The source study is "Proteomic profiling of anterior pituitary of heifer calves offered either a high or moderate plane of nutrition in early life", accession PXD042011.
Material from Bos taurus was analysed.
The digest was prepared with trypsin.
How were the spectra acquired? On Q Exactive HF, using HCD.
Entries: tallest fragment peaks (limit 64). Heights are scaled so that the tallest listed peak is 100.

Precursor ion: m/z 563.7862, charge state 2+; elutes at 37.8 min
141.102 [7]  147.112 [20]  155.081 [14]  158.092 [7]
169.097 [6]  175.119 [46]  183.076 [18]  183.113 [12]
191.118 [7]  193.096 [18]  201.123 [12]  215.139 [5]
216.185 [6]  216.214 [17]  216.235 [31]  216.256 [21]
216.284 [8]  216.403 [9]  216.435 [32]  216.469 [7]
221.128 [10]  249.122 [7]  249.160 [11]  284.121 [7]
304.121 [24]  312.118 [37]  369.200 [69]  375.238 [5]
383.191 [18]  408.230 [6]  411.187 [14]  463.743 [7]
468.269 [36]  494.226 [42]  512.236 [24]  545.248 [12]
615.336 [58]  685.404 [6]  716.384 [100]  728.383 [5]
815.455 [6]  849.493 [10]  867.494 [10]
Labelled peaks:
* 155.081 = a2
* 158.092 = y1-NH3
* 175.119 = y1
* 183.076 = b2
* 183.113 = VT-H2O internal
* 201.123 = VT internal
* 221.128 = TF-CO internal
* 249.122 = TF internal
* 312.118 = b3
* 369.200 = y3
* 383.191 = a4
* 408.230 = y7 2+
* 411.187 = b4
* 463.743 = y8-H2O 2+
* 468.269 = y4
* 494.226 = b5-H2O
* 512.236 = b5
* 615.336 = y5
* 716.384 = y6
* 815.455 = y7
Putative IDs:
1) (pyro)-QAEVTFVGHR: 0.99
Elemental formula: C50H75N15O15
Theoretical neutral mass: 1125.5567 Da
Explained intensity: 66%
Organism: Bos taurus
Residues the ladder does not order: Q1-A2, G8-H9